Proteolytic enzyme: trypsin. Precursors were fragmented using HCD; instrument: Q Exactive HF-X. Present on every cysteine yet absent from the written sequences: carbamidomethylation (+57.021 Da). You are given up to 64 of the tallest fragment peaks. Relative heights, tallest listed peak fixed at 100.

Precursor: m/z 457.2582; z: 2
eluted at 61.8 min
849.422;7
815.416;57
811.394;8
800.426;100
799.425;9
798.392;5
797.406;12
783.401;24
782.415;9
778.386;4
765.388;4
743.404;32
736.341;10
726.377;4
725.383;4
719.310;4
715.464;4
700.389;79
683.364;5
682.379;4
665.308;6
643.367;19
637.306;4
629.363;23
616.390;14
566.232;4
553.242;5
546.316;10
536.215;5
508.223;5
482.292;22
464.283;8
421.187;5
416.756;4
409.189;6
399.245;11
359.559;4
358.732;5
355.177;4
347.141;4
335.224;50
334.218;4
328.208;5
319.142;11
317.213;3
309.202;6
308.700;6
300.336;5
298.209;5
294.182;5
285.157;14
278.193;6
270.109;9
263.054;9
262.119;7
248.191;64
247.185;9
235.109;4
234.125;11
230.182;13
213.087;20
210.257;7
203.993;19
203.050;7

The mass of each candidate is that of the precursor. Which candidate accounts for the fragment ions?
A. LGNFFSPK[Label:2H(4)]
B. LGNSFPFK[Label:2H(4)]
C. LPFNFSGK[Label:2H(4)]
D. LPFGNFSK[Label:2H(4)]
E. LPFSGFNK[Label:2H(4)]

A, namely LGNFFSPK[Label:2H(4)]. Ion types: b and y; matched: 7 for A, 5 for B, 1 for C, 1 for D and 1 for E.

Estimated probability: 99%
What each peak is: 230.182 [y2-H2O+]; 234.125 [NF-CO internal]; 235.109 [FS internal]; 248.191 [y2+]; 262.119 [NF internal]; 285.157 [b3+]; 317.213 [y3-H2O+]; 319.142 [GNF internal]; 335.224 [y3+]; 409.189 [NFF internal]; 464.283 [y4-H2O+]; 482.292 [y4+]; 629.363 [y5+]; 726.377 [y6-NH3+]; 743.404 [y6+]; 782.415 [y7-H2O+]; 783.401 [y7-NH3+]; 800.426 [y7+]